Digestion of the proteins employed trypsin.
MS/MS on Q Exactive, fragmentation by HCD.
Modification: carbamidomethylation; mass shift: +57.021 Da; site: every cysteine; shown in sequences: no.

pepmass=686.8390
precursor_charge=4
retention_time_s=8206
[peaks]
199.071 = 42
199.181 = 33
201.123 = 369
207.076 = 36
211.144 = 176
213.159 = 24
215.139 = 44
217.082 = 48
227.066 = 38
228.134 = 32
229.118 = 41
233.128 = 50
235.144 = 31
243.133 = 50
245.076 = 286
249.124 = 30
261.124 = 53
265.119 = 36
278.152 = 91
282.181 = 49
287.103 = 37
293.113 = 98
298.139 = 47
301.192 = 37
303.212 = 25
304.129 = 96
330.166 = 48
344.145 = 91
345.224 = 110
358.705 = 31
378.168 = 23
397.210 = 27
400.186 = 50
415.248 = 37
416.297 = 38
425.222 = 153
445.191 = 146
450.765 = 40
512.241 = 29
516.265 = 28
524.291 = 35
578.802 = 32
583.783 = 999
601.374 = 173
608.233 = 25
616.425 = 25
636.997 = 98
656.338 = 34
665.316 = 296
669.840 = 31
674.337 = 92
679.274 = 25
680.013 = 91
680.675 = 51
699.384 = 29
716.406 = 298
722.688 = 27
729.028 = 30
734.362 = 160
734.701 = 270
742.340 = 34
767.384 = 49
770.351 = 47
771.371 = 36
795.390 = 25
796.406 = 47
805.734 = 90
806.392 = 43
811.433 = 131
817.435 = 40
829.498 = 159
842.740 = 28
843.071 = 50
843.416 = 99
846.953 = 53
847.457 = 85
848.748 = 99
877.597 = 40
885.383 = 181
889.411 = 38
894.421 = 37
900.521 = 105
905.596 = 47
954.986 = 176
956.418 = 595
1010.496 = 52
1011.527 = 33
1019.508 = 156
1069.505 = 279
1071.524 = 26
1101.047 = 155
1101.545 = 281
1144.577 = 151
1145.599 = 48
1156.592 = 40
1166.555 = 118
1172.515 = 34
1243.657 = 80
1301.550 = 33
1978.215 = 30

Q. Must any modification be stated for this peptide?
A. Negative.

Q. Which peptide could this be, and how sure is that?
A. SLEDVYESEAHQIVDEAIDNALKR
Probability correct: 99%

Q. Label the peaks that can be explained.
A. b2 = 201.123 | y5 2+ = 301.192 | y2 = 303.212 | b3 = 330.166 | int(EDV) = 344.145 | y6 2+ = 358.705 | y7 2+ = 415.248 | y3 = 416.297 | b4 = 445.191 | y8 2+ = 450.765 | y5 = 601.374 | y17 3+ = 636.997 | y18 3+ = 680.013 | y6-NH3 = 699.384 | y6 = 716.406 | y19 3+ = 734.362 | y19 3+ isotope = 734.701 | b13-H2O 2+ = 742.340 | y20 3+ = 767.384 | y21 3+ = 805.734 | y14 2+ = 811.433 | y7 = 829.498 | y15 2+ = 846.953 | y15 2+ isotope = 847.457 | y22 3+ = 848.748 | y8 = 900.521 | y17 2+ = 954.986 | y18-H2O 2+ = 1010.496 | y18 2+ = 1019.508 | y19 2+ = 1101.047 | y19 2+ isotope = 1101.545 | y10 = 1144.577 | y11 = 1243.657

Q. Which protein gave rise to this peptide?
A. A-kinase anchor protein 14 (NEMVEDRAFT_v1g241588, A7RYL6), residues 14 to 37.

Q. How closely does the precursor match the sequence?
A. Since the calculated m/z is 686.8398, the error works out to -1.2 ppm.

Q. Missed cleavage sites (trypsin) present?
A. 1, on the C-terminal side of K23.

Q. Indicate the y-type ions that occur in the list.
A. y2, y3, y5, y6, y7, y8, y10, y11, y14, y15, y17, y18, y19, y20, y21 and y22.